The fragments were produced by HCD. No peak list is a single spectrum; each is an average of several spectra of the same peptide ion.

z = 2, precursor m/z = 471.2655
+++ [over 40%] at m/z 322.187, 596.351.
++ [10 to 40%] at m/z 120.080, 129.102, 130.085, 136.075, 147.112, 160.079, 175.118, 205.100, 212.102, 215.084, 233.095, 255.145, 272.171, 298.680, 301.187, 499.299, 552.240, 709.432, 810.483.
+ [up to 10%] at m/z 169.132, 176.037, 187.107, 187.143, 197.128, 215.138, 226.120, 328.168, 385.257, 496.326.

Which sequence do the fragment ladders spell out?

In neutral form, the 2+ precursor at m/z 471.2655 has a mass of 940.516 Da.

We read the y series from the C-terminus, starting from water plus a proton (19.018):
y1 175.118: +156.100 = R
y2 272.171: +97.053 = P
y3 385.257: +113.086 = L/I
y4 499.299: +114.042 = N
y5 596.351: +97.052 = P
y6 709.432: +113.081 = L/I
y7 810.483: +101.051 = T
Taking the last y ion from MH+ leaves 131.04 = M

Peptide: MTLPNLPR | calculated mass: 940.516 Da. Note that the steps do not separate L from I.

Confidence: confident, 99%
Peaks accounted for:
mz,ion
175.118,y1
187.143,TL-CO internal
197.128,TL-H2O internal
205.100,a2
212.102,PN internal
215.084,b2-H2O
215.138,TL internal
233.095,b2
255.145,y2-NH3
272.171,y2
298.680,y5(2+)
328.168,b3-H2O
385.257,y3
499.299,y4
596.351,y5
709.432,y6
810.483,y7